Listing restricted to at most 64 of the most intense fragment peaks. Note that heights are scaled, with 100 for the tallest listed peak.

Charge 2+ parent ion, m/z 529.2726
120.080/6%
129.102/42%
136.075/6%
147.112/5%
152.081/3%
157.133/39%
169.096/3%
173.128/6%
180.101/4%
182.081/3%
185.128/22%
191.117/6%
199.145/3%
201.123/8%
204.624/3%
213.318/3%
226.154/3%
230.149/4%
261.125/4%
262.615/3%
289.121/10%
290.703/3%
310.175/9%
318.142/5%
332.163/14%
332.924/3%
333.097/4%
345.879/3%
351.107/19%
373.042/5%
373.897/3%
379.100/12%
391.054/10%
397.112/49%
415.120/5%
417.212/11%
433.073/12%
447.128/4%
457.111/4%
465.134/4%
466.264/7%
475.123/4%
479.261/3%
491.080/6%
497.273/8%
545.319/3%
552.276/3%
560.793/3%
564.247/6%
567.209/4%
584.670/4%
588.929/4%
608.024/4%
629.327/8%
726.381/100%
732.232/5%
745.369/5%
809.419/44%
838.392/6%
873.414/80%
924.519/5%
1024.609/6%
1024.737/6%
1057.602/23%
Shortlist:
  AIM[Oxidation]PYGVYK - very high
Modified residues: oxidation on M3
Share of listed intensity explained: 57%
Source protein: Arginyl-tRNA--protein transferase 1 (ATE1, O95260)
Protein positions: 478-486
Species: Homo sapiens
Observed mass: 1056.531 Da
Order taken from the database: A1-I2, G6-V7
Marked peaks:
120.080/6% "?"
129.102/42% "y1-H2O+"
136.075/6% "imm Y"
147.112/5% "y1+"
152.081/3% "?"
157.133/39% "a2+"
169.096/3% "?"
173.128/6% "?"
180.101/4% "?"
182.081/3% "?"
185.128/22% "b2+"
191.117/6% "?"
199.145/3% "?"
201.123/8% "?"
204.624/3% "?"
213.318/3% "?"
226.154/3% "?"
230.149/4% "?"
261.125/4% "internal IM[Oxidation]"
262.615/3% "?"
289.121/10% "?"
290.703/3% "?"
310.175/9% "y2+"
318.142/5% "internal PYG"
332.163/14% "b3+"
332.924/3% "?"
333.097/4% "?"
345.879/3% "?"
351.107/19% "?"
373.042/5% "?"
373.897/3% "?"
379.100/12% "?"
391.054/10% "?"
397.112/49% "?"
415.120/5% "?"
417.212/11% "internal PYGV"
433.073/12% "?"
447.128/4% "?"
457.111/4% "?"
465.134/4% "?"
466.264/7% "y4+"
475.123/4% "?"
479.261/3% "?"
491.080/6% "?"
497.273/8% "precursor-CH4SO++"
545.319/3% "?"
552.276/3% "?"
560.793/3% "?"
564.247/6% "?"
567.209/4% "?"
584.670/4% "?"
588.929/4% "?"
608.024/4% "?"
629.327/8% "y5+"
726.381/100% "y6+"
732.232/5% "?"
745.369/5% "?"
809.419/44% "y7-CH4SO+"
838.392/6% "?"
873.414/80% "y7+"
924.519/5% "?"
1024.609/6% "?"
1024.737/6% "?"
1057.602/23% "?"

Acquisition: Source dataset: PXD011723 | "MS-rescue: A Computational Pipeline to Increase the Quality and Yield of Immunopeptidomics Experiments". This one is from Homo sapiens. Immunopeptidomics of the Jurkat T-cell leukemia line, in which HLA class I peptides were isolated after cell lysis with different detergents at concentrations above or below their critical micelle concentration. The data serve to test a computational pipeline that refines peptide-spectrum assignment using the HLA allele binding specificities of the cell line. The peptides under study were measured in the absence of a protease digestion step. Note that the instrument was Orbitrap Fusion Lumos.